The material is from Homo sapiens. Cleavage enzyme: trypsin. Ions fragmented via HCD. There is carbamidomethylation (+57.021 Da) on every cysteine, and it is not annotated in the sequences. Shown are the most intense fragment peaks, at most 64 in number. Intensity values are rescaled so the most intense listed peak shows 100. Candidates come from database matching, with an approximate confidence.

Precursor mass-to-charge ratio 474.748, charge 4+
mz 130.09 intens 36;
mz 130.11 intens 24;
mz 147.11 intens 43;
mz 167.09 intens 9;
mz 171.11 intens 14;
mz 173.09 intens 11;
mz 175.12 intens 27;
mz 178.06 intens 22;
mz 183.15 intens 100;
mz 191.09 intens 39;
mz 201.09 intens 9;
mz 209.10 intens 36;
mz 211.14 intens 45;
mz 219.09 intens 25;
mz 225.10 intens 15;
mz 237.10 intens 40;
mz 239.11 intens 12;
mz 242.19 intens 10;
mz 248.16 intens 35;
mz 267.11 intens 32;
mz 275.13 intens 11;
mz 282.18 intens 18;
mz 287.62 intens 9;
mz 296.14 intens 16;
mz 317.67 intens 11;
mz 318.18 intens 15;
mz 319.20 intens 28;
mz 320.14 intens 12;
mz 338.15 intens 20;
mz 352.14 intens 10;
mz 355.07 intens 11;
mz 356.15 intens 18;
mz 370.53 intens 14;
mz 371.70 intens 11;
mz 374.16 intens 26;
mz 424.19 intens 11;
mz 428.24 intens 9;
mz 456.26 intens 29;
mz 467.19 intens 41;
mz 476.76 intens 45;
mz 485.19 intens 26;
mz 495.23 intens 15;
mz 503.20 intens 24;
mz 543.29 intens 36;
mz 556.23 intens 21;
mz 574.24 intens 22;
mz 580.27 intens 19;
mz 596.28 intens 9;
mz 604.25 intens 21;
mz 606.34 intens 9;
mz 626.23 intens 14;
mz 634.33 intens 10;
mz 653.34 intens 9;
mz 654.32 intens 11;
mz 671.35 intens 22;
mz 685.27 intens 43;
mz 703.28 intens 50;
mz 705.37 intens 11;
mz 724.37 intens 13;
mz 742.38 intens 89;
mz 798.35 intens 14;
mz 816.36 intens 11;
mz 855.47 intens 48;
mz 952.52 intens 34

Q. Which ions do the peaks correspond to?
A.
183.15: int PL-CO
742.38: y7
703.28: b6
855.47: y8
211.14: int PL
476.76: y9++
685.27: b6-H2O
147.11: y1
467.19: int HEAE
237.10: b2
209.10: a2
543.29: y5
130.09: y1-NH3
248.16: y2
952.52: y9
267.11: int HE
456.26: y4
319.20: y3
374.16: b3
485.19: b4-H2O
219.09: b2-H2O
503.20: b4
574.24: b5
671.35: y6
556.23: b5-H2O
338.15: int HEA
356.15: b3-H2O
282.18: int PLA
296.14: int SHA
225.10: int SH
318.18: y9+++
798.35: b7-H2O
724.37: y7-H2O
239.11: int HE-CO
320.14: int HEA-H2O
275.13: int HH
654.32: y6-NH3
816.36: b7
173.09: int AT
424.19: int AQSH
371.70: y7++
352.14: b6++
242.19: int IK
634.33: int PLAQSH
201.09: int EA
653.34: y6-H2O
287.62: b5++
428.24: y8++

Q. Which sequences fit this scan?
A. (+42.01)-GHHEAEIKPLAQSHATK (secure, 99%)